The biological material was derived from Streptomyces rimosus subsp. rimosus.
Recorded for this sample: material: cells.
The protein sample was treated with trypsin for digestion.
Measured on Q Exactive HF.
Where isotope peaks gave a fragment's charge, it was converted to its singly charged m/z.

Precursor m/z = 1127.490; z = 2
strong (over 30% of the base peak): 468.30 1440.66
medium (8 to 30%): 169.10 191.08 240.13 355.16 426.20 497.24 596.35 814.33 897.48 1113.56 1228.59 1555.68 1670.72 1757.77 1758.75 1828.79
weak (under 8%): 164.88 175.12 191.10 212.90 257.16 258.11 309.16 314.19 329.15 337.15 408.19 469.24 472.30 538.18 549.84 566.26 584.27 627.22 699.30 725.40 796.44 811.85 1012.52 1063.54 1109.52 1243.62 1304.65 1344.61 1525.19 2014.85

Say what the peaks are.
169.10: b2, 175.12: y1, 240.13: b3, 257.16: y2-NH3, 258.11: internal EQ, 329.15: internal AEQ, 337.15: b4-H2O, 355.16: b4, 408.19: b5-H2O, 426.20: b5, 468.30: y4, 469.24: a6, 497.24: b6, 566.26: b7-H2O, 584.27: b7, 596.35: y5, 699.30: b8, 725.40: y6, 796.44: y7, 814.33: b9, 897.48: y8, 1012.52: y9, 1113.56: y10, 1228.59: y11, 1440.66: y13, 1555.68: y14, 1670.72: y15, 1757.77: y16, 1828.79: y17, 2014.85: y19

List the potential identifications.
PAADAASDDPDDTDTAEQPPVR (high)

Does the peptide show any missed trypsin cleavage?
The peptide contains none.